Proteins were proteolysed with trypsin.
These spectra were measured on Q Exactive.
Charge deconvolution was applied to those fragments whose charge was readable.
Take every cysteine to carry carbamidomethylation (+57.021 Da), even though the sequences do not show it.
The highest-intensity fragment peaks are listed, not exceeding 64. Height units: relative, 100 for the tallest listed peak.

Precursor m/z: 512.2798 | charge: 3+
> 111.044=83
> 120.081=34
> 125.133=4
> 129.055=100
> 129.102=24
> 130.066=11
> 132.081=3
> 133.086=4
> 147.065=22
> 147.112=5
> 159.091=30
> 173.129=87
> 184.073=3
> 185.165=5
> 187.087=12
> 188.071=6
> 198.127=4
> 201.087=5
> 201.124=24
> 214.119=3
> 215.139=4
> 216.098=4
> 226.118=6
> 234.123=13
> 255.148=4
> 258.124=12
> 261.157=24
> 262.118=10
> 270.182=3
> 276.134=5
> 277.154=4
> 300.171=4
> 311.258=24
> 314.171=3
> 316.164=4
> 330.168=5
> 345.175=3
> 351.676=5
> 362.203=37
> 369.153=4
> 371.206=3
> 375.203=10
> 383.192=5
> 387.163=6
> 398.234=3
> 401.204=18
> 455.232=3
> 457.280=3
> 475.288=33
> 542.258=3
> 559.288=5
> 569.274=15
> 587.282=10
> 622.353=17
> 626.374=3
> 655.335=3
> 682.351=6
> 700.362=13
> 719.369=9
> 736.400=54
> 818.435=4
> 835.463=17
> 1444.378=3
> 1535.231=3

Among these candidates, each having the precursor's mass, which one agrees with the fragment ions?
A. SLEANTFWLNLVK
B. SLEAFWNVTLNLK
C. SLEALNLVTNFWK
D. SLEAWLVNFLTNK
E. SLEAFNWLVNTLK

Candidate D, SLEAWLVNFLTNK.

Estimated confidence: 99%
Fragment ions: 120.081 is imm(F) | 129.102 is y(1)-H2O+ | 147.112 is y(1)+ | 159.091 is imm(W) | 173.129 is a(2)+ | 201.087 is internal EA | 201.124 is b(2)+ | 214.119 is internal VN | 215.139 is internal LT | 216.098 is internal TN | 234.123 is internal NF-CO | 258.124 is internal AW | 261.157 is y(2)+ | 262.118 is internal NF | 300.171 is internal WL | 314.171 is internal LEA | 330.168 is b(3)+ | 345.175 is y(3)-NH3+ | 362.203 is y(3)+ | 369.153 is internal EAW-H2O | 371.206 is internal AWL | 375.203 is internal NFL | 383.192 is b(4)-H2O+ | 387.163 is internal EAW | 401.204 is b(4)+ | 457.280 is y(4)-H2O+ | 475.288 is y(4)+ | 559.288 is a(5)+ | 569.274 is b(5)-H2O+ | 587.282 is b(5)+ | 622.353 is y(5)+ | 682.351 is b(6)-H2O+ | 700.362 is b(6)+ | 719.369 is y(6)-NH3+ | 736.400 is y(6)+ | 818.435 is y(7)-NH3+ | 835.463 is y(7)+